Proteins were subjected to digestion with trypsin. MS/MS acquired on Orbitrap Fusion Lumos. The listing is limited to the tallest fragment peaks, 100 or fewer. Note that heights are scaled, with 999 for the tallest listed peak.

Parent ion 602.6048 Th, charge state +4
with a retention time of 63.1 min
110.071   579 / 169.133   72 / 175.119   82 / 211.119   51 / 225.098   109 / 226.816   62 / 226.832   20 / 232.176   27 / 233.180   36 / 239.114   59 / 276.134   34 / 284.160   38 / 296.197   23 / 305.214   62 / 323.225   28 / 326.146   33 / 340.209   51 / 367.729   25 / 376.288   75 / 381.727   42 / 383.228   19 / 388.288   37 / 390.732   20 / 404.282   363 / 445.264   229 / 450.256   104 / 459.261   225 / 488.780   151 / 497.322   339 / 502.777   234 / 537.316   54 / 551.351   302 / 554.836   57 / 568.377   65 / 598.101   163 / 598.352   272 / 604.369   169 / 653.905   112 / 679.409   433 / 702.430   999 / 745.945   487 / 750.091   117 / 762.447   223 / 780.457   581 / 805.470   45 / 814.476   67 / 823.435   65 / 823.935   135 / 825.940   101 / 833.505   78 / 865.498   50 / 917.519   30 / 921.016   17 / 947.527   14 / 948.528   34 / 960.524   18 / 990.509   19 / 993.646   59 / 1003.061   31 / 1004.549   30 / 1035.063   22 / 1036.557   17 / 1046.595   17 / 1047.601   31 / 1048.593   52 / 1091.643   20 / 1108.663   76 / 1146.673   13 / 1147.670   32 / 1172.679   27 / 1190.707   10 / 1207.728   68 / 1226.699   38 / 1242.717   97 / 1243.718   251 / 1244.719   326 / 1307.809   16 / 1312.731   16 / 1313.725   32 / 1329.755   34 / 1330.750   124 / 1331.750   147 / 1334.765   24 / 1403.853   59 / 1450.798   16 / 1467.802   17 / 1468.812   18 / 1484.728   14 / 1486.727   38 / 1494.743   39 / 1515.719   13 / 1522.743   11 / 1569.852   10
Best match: [+304.2071]-VFQTHSPVVDSISVK[+304.2071]R
Est. probability: 99%
Mods: a TMTpro tag on the N-terminus and a TMTpro tag on K15
Calculated monoisotopic mass: 2406.3880 Da
Precursor mass error: +0.9 ppm
Order not fixed by the main ion series: S11-K15
Peak annotations: 702.43 = y10++, 780.46 = b4+, 110.07 = H immonium, 745.95 = y11++, 679.41 = b3+, 404.28 = b1+, 497.32 = y6++, 551.35 = b2+, 598.35 = precursor-NH3++++, 502.78 = b6++, 459.26 = b5++, 762.45 = b4-H2O+, 604.37 = y8++, 598.10 = precursor-H2O++++, 653.91 = y9++, 225.10 = internal HS, 450.26 = b5-H2O++, 175.12 = y1+, 1108.66 = y7+, 376.29 = a1+, 1207.73 = y8+, 814.48 = y12++, 305.21 = intact tag, 1403.85 = y10+, 239.11 = internal TH, 993.65 = y6+, 554.84 = y7++, 211.12 = internal TH-CO, 805.47 = y12-H2O++, 284.16 = internal SPV, 276.13 = internal FQ, 326.15 = internal THS, 917.52 = b5+, 1004.55 = b6+, 296.20 = internal PVV, 1091.64 = y7-NH3+, 383.23 = internal SPVV, 1190.71 = y8-NH3+